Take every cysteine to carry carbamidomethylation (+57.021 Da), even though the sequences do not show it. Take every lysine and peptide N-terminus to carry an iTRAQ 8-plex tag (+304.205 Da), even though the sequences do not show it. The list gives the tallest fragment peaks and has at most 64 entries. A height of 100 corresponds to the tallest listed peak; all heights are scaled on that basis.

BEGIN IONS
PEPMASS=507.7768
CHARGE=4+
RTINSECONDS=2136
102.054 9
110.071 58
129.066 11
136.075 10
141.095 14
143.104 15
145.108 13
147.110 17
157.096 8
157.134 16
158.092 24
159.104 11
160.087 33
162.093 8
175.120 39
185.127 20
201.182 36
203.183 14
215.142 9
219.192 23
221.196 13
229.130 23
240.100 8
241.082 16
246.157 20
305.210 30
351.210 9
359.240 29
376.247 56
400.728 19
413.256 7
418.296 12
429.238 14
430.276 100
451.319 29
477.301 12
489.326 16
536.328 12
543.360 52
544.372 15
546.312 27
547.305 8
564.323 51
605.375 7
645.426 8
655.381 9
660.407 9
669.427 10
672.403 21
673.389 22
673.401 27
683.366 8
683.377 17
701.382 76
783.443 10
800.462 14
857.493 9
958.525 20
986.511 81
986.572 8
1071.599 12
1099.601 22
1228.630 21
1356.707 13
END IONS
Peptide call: ATSHVGEIEQELALAR (confidence 0.99)
Modifications: only the fixed ones
Elemental formula: C80[13C]7H146N25[15N]O29
Monoisotopic mass: 2027.0954 Da
Mass error: -8.5 ppm
Explained intensity: 69%
Bonds covered: 15 of 15
Neutral mass: 2027.078 Da
Peak assignments:
102.054: E immonium
110.071: H immonium
157.096: int(VG)
157.134: int(LA-CO)
158.092: y1-NH3
175.120: y1
185.127: int(LA)
229.130: y2-NH3
246.157: y2
305.210: cleaved tag
359.240: y3
376.247: b1
400.728: b5²⁺
413.256: y4-NH3
429.238: b6²⁺
430.276: y4
477.301: b2
536.328: a3
543.360: y5
546.312: b3-H2O
564.323: b3
655.381: y6-NH3
672.403: y6
673.389: a4
683.377: b4-H2O
701.382: b4
783.443: y7-NH3
800.462: b5
857.493: b6
958.525: a7
986.511: b7
1099.601: b8
1228.630: b9
1356.707: b10

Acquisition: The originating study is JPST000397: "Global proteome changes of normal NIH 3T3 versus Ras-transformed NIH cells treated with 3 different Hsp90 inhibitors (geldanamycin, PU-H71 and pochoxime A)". Source species: Mus musculus. Experimental condition: material: cultured fibroblast cells; time: 24 h treatment; medium: DMEM with 10% fetal bovine serum; mixed in run: normal NIH-3T3 and Ras-transformed NIH-3T3 cells treated with vehicle (DMSO), geldanamycin, PU-H71 or pochoxime A. Enzyme used for proteolysis: trypsin. Data acquired on TripleTOF 5600.